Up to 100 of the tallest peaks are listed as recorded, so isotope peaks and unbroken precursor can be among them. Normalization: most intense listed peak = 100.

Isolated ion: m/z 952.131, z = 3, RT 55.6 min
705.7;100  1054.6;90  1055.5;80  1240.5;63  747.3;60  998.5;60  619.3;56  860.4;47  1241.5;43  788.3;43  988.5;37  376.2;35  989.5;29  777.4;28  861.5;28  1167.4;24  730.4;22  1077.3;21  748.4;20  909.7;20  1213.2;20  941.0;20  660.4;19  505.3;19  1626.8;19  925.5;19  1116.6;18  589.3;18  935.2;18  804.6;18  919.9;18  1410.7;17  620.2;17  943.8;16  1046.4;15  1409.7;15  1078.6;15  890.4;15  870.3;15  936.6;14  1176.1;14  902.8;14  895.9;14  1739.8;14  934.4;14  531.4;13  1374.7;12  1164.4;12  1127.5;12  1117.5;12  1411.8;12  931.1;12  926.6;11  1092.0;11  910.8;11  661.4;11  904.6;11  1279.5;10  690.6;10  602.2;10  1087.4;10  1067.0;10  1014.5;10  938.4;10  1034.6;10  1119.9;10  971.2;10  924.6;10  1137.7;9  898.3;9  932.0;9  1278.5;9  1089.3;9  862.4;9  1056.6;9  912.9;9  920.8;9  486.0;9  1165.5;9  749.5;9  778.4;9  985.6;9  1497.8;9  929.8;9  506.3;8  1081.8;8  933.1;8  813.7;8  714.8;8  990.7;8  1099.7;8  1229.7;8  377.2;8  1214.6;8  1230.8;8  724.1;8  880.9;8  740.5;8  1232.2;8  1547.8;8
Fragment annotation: 705.7 b10++ | 1054.6 b16++ | 1240.5 b19++ | 747.3 y4 | 619.3 y3 | 860.4 y5 | 788.3 b5 | 988.5 y6 | 376.2 y1 | 989.5 y6 isotope | 861.5 y5 isotope | 730.4 y4-NH3 | 1077.3 b7 | 748.4 y4 isotope | 660.4 b4 | 505.3 y2 | 1116.6 y7 | 589.3 b3 | 620.2 y3 isotope | 1409.7 b10 | 870.3 b13++ | 1164.4 b8 | 1117.5 y7 isotope | 661.4 b4 isotope | 1278.5 b9 | 1165.5 b8 isotope | 506.3 y2 isotope | 1229.7 y8 | 377.2 y1 isotope | 1230.8 y8 isotope
Peptide: [+229.1629]-DMLAQC[+57.0215]ESNMSELQQLQNEK[+229.1629]
Estimated probability: 99%
Modified residues: a TMT 6/10/11-plex tag on the N-terminus, carbamidomethylation on C6 and a TMT 6/10/11-plex tag on K20
Formula: C111[13C]8H198N30[15N]2O42S3
Explained intensity: 47%
Bond coverage: 15 of 19
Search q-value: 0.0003
Taxon: Homo sapiens
Stretches of unproven order: D1-L3, C6-E7, S11-E12

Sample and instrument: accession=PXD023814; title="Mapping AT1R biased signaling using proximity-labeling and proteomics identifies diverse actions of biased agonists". The sample was prepared from Homo sapiens. Sample details: material: cells (streptavidin-enriched proximity-labeled proteins); genotype: doxycycline-inducible AT1R-APEX overexpression; extract: biotin-streptavidin enrichment; method: TMT multiplexed labeling, Orbitrap. Digestion enzyme: trypsin. Note that fragmentation was by CID. Low-resolution MS/MS; allow 0.5 m/z on fragment masses.